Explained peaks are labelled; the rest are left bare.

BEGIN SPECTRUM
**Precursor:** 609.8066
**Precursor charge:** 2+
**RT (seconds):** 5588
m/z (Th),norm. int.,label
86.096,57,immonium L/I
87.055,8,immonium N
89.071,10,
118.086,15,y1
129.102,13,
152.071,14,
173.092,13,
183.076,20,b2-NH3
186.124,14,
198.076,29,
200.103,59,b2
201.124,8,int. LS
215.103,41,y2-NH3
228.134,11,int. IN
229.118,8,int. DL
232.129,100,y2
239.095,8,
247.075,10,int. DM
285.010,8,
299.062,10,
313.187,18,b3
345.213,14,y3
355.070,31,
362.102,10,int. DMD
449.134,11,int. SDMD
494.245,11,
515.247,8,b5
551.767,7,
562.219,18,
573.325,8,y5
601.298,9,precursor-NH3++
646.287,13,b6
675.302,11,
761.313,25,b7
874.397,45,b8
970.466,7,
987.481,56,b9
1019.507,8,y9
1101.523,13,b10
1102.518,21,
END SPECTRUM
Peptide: AQLSDMDLINV 99%
Modified residues: none
Formula: C51H87N13O19S
Calculated mass: 1217.5962 Da
Precursor error: +2.0 ppm
Share of listed intensity explained: 72%
Bonds covered: 8 of 10
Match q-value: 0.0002
Observed mass: 1217.599 Da
Order taken from the database: A1-Q2, S4-D5

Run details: Material from Homo sapiens was analysed. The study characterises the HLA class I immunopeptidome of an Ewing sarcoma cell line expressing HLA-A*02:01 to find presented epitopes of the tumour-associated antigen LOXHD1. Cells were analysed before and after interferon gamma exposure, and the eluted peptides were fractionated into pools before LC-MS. Sample details: run type: fraction series; strain: SK-N-MC expressing HLA-A*02:01; material: cells; health: Ewing sarcoma; treatment: interferon gamma; dose: 100 IU/mL; time: 24 h; extract: HLA class I peptides (bb7.2 immunoprecipitation); fraction: 6. No protease digestion was performed before the peptides were measured. Instrument: Orbitrap Fusion, HCD.